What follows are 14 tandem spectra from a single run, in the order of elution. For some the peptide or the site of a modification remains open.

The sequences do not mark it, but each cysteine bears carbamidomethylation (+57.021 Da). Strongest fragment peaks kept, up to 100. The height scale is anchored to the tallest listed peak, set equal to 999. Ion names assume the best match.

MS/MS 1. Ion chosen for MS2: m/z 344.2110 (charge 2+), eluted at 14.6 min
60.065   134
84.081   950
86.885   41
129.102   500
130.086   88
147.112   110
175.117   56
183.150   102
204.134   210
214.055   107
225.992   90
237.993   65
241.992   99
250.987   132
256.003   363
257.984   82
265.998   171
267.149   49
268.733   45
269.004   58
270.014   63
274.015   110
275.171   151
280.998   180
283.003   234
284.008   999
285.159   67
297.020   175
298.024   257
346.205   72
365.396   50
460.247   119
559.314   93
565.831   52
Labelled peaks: {"y1": 147.112, "y2": 204.134, "y3": 275.171, "y4": 346.205, "y5": 460.247, "y6": 559.314, "y1-18": 129.102, "y1-17": 130.086, "immonium K-17": 84.081}
Leading candidate: KVNAAGK - 0.90
Monoisotopic mass: 686.4075 Da; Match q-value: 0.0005; Organism: Streptococcus pneumoniae; Stretches of unproven order: none

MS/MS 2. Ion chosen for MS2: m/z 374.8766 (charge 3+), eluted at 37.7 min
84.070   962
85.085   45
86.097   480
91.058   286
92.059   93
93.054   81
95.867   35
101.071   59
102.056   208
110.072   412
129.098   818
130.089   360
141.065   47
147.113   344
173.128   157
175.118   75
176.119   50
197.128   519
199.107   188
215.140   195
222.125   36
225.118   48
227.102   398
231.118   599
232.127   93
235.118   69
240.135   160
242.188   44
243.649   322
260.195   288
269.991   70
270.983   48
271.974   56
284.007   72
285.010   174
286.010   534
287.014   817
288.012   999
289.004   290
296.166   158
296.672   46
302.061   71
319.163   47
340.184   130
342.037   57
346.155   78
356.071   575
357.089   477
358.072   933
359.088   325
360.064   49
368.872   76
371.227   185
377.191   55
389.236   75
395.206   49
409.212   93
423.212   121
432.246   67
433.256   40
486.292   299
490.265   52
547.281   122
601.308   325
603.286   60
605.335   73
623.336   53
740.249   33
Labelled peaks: {"y1": 147.113, "y2": 260.195, "y3": 389.236, "y4": 486.292, "y4^2": 243.649, "b5^2": 319.163, "y1-17": 130.089, "y3-18": 371.227, "y5-18": 605.335, "b7-18^2": 423.212, "a1": 102.056, "a2": 215.140, "parent-18^3": 368.872, "internal-PEI": 340.184, "immonium L/I": 86.097, "immonium H": 110.072}
Leading candidate: ELEKHPEIK - 0.95
Monoisotopic mass: 1121.6081 Da; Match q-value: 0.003; Organism: Streptococcus pneumoniae; Stretches of unproven order: E1-H5

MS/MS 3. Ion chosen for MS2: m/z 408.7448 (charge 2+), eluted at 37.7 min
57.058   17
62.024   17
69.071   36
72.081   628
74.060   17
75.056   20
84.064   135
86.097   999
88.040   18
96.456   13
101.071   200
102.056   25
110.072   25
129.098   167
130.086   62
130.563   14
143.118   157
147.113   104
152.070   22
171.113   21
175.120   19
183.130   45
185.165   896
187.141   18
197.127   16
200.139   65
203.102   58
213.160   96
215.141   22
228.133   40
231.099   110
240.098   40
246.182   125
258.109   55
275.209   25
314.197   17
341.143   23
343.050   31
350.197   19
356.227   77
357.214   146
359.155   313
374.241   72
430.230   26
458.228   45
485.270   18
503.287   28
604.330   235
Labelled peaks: {"y1": 147.113, "y2": 246.182, "y3": 374.241, "y4": 503.287, "y5": 604.330, "b2": 213.160, "y1-17": 130.086, "y3-18": 356.227, "y3-17": 357.214, "y4-18": 485.270, "a2": 185.165, "internal-IT-18": 197.127, "internal-QV-28": 200.139, "internal-TE-28": 203.102, "internal-IT": 215.141, "internal-QV": 228.133, "internal-TE": 231.099, "internal-EQ-18": 240.098, "internal-EQ": 258.109, "internal-TEQ-18": 341.143, "internal-TEQ": 359.155, "internal-TEQV": 458.228, "immonium V": 72.081, "immonium T": 74.060, "immonium L/I": 86.097, "immonium Q": 101.071, "immonium E": 102.056}
Leading candidate: VITEQVK - 0.99
Monoisotopic mass: 815.4753 Da; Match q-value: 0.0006; Organism: Streptococcus pneumoniae; Stretches of unproven order: V1-I2

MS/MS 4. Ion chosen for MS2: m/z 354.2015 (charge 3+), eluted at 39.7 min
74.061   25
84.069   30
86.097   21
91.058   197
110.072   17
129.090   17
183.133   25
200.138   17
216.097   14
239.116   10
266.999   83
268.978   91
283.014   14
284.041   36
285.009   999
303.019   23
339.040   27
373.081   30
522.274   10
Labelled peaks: {"y1^2": 74.061, "y4": 522.274, "b2": 216.097, "immonium L/I": 86.097, "immonium H": 110.072}
Leading candidate: TNLPLHTHK - 0.90
Monoisotopic mass: 1059.5825 Da; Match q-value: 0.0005; Organism: Streptococcus pneumoniae; Stretches of unproven order: T1-N2, L3-L5, H6-H8

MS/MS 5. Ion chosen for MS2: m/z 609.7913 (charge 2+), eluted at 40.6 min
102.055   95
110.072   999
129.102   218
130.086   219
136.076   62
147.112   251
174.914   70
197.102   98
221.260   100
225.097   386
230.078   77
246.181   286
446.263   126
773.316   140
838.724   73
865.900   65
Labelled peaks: {"y1": 147.112, "y2": 246.181, "y4": 446.263, "b2": 225.097, "b7": 773.316, "y1-18": 129.102, "y1-17": 130.086, "a2": 197.102, "internal-ND": 230.078, "immonium E": 102.055, "immonium H": 110.072, "immonium Y": 136.076}
Leading candidate: HSGYVNDAEVK - 0.90
Monoisotopic mass: 1217.5677 Da; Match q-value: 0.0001; Organism: Streptococcus pneumoniae; Stretches of unproven order: H1-S2, G3-D7, A8-E9

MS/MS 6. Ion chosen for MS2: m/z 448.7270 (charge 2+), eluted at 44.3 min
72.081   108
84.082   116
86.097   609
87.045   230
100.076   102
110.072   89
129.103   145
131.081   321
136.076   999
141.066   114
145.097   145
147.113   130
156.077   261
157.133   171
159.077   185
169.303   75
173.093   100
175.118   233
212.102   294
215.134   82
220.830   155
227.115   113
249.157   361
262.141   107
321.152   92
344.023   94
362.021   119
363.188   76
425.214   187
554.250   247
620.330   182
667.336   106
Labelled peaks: {"y1": 175.118, "y3": 425.214, "y4": 554.250, "y5": 667.336, "b2": 159.077, "y2-17": 321.152, "b2-18": 141.066, "b3-18": 212.102, "a2": 131.081, "immonium L/I": 86.097, "immonium Y": 136.076}
Leading candidate: ASALESYR - 0.99
Monoisotopic mass: 895.4399 Da; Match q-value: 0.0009; Organism: Streptococcus pneumoniae; Stretches of unproven order: A1-S2, S6-Y7

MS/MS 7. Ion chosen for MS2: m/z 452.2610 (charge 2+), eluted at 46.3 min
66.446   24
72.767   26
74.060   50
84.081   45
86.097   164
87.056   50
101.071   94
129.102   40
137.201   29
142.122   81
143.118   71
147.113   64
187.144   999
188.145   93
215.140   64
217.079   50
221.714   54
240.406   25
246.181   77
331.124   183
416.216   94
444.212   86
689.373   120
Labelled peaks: {"y1": 147.113, "y2": 246.181, "y6": 689.373, "b2": 215.140, "y1-18": 129.102, "a1": 74.060, "a2": 187.144, "internal-SEN": 331.124, "internal-ISEN": 444.212, "immonium K-17": 84.081, "immonium L/I": 86.097, "immonium N": 87.056, "a2 M+1": 188.145}
Leading candidate: TISENIVK - 0.85
Monoisotopic mass: 902.5073 Da; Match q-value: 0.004; Organism: Streptococcus pneumoniae; Stretches of unproven order: T1-I2, S3-I6

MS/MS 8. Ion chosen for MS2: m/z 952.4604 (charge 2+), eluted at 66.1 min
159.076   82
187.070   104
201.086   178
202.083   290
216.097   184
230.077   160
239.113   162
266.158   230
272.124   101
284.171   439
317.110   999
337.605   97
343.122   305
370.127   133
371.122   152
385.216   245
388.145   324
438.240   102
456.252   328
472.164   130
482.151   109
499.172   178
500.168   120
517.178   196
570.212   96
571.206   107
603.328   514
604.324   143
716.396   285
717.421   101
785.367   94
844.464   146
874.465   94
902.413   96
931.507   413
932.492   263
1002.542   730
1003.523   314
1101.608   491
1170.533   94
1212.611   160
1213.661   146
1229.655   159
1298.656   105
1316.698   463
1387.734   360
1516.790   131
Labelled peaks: {"y2": 284.171, "y3": 385.216, "y4": 456.252, "y5": 603.328, "y6": 716.396, "y7": 844.464, "y8": 931.507, "y9": 1002.542, "y10": 1101.608, "y11": 1229.655, "y12": 1316.698, "y13": 1387.734, "y14": 1516.790, "b2": 202.083, "b3": 317.110, "b4": 388.145, "y4-18": 438.240, "b4-17": 371.122, "b5-18": 499.172, "b5-17": 500.168, "b6-18": 570.212, "b6-17": 571.206, "internal-AS": 159.076, "internal-DA": 187.070, "internal-AE": 201.086, "internal-SQ": 216.097, "internal-ND": 230.077, "internal-TH": 239.113, "internal-AEA": 272.124}
Leading candidate: SNDAEASQVASQIFATHK - 0.99
Monoisotopic mass: 1902.9072 Da; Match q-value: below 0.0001; Organism: Streptococcus pneumoniae; Stretches of unproven order: S1-N2, H17-K18

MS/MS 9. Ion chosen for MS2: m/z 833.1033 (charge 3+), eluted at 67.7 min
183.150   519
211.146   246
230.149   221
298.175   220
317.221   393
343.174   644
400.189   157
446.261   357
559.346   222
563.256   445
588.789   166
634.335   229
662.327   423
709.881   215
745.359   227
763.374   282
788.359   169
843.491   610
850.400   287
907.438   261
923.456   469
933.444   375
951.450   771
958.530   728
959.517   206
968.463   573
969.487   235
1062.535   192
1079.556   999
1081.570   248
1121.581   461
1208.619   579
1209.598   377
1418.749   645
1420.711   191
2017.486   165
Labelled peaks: {"y3": 317.221, "b10": 1079.556, "b13": 1418.749, "b13^2": 709.881, "y11-17": 1062.535}
Leading candidate: YSEGVYAVPLNPKTGAVLSM(+15.99)SGIK - 0.45

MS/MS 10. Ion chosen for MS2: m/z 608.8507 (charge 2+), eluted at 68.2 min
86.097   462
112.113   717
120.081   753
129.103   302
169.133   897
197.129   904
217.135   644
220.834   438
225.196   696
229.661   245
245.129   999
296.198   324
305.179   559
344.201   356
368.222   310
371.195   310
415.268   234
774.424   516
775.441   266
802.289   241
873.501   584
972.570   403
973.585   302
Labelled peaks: {"y3": 305.179, "y8": 774.424, "y9": 873.501, "y10": 972.570, "b2": 245.129, "b3": 344.201, "y1-18": 129.103, "a2": 217.135, "internal-PV-28": 169.133, "internal-PV": 197.129, "internal-PVV": 296.198, "immonium F": 120.081}
Leading candidate: FPVVAVEAVTGK - 0.90
Monoisotopic mass: 1215.6863 Da; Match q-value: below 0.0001; Organism: Streptococcus pneumoniae; Stretches of unproven order: F1-P2, A5-V9, T10-K12

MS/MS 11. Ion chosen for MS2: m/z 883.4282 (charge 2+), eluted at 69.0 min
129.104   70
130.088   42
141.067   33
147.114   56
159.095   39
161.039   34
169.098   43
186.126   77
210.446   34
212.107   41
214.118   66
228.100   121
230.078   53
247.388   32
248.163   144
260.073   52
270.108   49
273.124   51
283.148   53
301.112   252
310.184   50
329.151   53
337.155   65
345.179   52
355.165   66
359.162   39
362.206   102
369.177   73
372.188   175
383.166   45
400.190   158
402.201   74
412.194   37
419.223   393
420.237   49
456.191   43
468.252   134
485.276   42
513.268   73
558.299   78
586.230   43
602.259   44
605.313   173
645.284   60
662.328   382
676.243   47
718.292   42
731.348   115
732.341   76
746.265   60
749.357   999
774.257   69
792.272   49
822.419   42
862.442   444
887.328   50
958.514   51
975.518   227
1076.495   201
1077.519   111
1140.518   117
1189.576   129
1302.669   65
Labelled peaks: {"y1": 147.114, "y2": 310.184, "y4": 558.299, "y6": 822.419, "y10": 1140.518, "b3": 301.112, "b4": 400.190, "b5": 513.268, "y1-18": 129.104, "y1-17": 130.088, "b4-17": 383.166, "a3": 273.124, "a5": 485.276}
Leading candidate: ADNVLIGGGM(+15.99)TYTFYK - 0.90
Monoisotopic mass: 1764.8393 Da; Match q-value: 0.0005; Organism: Streptococcus pneumoniae; Stretches of unproven order: A1-N3, G7-M10, T11-Y12, T13-F14

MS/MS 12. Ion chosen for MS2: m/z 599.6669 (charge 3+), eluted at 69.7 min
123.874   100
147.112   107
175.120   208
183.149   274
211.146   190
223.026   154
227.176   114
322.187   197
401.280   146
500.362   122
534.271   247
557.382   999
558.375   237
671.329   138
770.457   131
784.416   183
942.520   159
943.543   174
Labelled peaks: {"y1": 175.120, "y3": 401.280, "y4": 500.362, "y5": 557.382, "y9": 942.520, "b6": 671.329, "b7": 784.416, "internal-LL": 227.176}
Leading candidate: KQLDEGLAGDNVGVLLR - 0.90
Monoisotopic mass: 1795.9792 Da; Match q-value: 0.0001; Organism: Streptococcus pneumoniae; Stretches of unproven order: K1-G6, G9-V12

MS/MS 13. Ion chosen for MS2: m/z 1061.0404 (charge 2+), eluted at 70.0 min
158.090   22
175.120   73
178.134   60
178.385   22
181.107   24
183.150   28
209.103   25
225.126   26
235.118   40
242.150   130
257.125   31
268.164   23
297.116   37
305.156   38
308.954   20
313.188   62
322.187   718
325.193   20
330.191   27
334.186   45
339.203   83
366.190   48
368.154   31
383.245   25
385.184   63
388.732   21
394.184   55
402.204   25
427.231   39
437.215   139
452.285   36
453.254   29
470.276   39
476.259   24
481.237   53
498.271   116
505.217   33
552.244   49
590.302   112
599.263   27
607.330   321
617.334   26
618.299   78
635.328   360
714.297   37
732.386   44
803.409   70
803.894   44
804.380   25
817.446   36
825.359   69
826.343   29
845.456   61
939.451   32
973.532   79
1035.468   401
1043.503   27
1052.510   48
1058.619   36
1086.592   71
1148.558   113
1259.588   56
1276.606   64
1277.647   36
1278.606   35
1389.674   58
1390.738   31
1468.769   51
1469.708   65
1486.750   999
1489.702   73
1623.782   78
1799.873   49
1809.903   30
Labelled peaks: {"y1": 175.120, "y2": 322.187, "y3": 437.215, "y4": 552.244, "y9": 1035.468, "y10": 1148.558, "y11": 1276.606, "y12": 1389.674, "y13": 1486.750, "y14": 1623.782, "b2": 242.150, "b3": 313.188, "b4": 427.231, "b5": 498.271, "b6": 635.328, "b7": 732.386, "b8": 845.456, "b9": 973.532, "b10": 1086.592, "b17": 1799.873, "y1-17": 158.090, "y2-17": 305.156, "y11-17": 1259.588, "y13-18": 1468.769, "y13-17": 1469.708, "y14-18^2": 803.409, "y14-17^2": 803.894, "b2-17": 225.126, "b5-17": 481.237, "b6-17": 618.299, "a5": 470.276, "a6": 607.330, "parent-17^2": 1052.510, "internal-AH-28": 181.107, "internal-AH": 209.103, "internal-HP": 235.118, "internal-ANA": 257.125, "internal-PIG": 268.164, "internal-PIQ": 339.203, "internal-QANA": 385.184, "internal-ANAH": 394.184, "internal-PIQL": 452.285, "internal-HPIQ": 476.259, "internal-PIGSED": 599.263}
Leading candidate: LQANAHPIQLPIGSEDDFR - 0.99
Monoisotopic mass: 2120.0651 Da; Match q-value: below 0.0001; Organism: Streptococcus pneumoniae; Stretches of unproven order: L1-Q2, P11-E15

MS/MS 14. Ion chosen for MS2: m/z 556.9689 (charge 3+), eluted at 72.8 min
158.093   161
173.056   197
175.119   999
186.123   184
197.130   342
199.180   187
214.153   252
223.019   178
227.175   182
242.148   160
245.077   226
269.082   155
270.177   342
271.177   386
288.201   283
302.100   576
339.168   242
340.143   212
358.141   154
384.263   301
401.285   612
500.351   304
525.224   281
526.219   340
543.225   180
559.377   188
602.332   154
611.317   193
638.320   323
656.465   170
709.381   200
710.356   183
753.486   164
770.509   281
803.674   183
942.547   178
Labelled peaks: {"y1": 175.119, "y2": 288.201, "y3": 401.285, "y4": 500.351, "y9": 942.547, "b2": 242.148, "y1-17": 158.093, "y2-17": 271.177, "y3-17": 384.263, "b3-18": 339.168, "b3-17": 340.143, "b5-18": 525.224, "b5-17": 526.219, "b6-18": 638.320, "a2": 214.153, "internal-GD": 173.056, "internal-LL-28": 199.180, "internal-LL": 227.175, "internal-DE": 245.077}
Leading candidate: QLDEGLAGDNVGVLLR - 0.90
Monoisotopic mass: 1667.8842 Da; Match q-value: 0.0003; Organism: Streptococcus pneumoniae; Stretches of unproven order: Q1-L2, D3-A7, G8-G12

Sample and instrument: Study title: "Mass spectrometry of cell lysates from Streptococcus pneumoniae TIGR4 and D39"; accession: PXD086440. The study's record names Streptococcus pneumoniae TIGR4 and Streptococcus pneumoniae D39. Filtered lysates separated on Superdex 75 SEC; fractions 4-5 concentrated (10 kDa cutoff), run on 12% SDS-PAGE, Coomassie-stained bands excised and trypsin-digested; LC-MS/MS on Q Exactive HF. Protein cleavage by trypsin. Measurements were performed with Q Exactive HF as the instrument.